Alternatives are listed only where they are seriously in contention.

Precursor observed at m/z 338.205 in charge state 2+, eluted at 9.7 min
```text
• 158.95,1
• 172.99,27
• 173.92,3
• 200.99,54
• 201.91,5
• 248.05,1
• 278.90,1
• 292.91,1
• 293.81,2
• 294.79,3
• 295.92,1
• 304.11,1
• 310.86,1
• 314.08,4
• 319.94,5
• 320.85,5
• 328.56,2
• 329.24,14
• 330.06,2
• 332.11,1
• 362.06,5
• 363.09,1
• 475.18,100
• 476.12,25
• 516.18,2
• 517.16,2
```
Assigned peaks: no ion series assigned
Peptide candidates: no reliable match
Observed mass: 674.395 Da

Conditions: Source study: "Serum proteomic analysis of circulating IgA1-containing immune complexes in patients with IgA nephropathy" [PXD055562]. The sample under study is from Homo sapiens. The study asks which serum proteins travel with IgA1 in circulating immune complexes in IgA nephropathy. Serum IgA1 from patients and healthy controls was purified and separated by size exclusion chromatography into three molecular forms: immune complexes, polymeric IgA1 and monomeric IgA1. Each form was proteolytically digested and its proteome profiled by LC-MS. Proteolytic enzyme: trypsin. Mass spectrometer: LTQ Orbitrap Velos. Expect fragment mass errors of up to 0.5 m/z.